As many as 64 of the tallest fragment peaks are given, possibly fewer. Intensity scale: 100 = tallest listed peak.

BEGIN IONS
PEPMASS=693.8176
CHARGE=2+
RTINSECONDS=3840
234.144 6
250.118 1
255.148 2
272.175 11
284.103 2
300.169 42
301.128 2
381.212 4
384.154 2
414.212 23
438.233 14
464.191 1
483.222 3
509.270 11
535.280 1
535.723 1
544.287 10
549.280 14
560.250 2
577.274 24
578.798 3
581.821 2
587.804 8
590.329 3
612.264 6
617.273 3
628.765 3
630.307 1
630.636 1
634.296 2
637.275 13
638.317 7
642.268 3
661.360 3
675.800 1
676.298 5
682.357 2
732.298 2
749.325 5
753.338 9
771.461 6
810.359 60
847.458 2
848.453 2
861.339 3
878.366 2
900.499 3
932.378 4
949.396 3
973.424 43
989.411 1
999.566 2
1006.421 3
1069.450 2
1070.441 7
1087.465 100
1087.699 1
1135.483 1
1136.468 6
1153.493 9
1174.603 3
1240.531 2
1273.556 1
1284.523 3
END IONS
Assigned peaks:
| m/z | ion |
|---|---|
| 234.144 | y2 |
| 381.212 | y3 |
| 438.233 | y4 |
| 509.270 | y5 |
| 638.317 | y6 |
| 753.338 | y7 |
| 810.359 | y8 |
| 973.424 | y9 |
| 1087.465 | y10 |
| 637.275 | y11^2 |
| 300.169 | b2 |
| 414.212 | b3 |
| 577.274 | b4 |
| 634.296 | b5 |
| 749.325 | b6 |
| 878.366 | b7 |
| 949.396 | b8 |
| 1006.421 | b9 |
| 1153.493 | b10 |
| 1240.531 | b11 |
| 1069.450 | y10-18 |
| 1070.441 | y10-17 |
| 535.723 | y10-17^2 |
| 628.765 | y11-17^2 |
| 560.250 | b4-17 |
| 617.273 | b5-17 |
| 732.298 | b6-17 |
| 861.339 | b7-17 |
| 932.378 | b8-17 |
| 1135.483 | b10-18 |
| 1136.468 | b10-17 |
| 272.175 | a2 |
| 549.280 | a4 |
| 301.128 | int WN |
| 464.191 | int WNY |
Proposed peptide: LWNYGDEAGFSK
Estimated confidence: firm, 99%
Modifications: none
Elemental formula: C64H87N15O20
Calculated mass: 1385.6252 Da
Intensity explained: 84%
Bond coverage: 11 of 11
Stretches of unproven order: none

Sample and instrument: The peptides come from proteins digested with trypsin. The mass spectrometer used was LTQ Orbitrap Velos, with CID as the fragmentation method.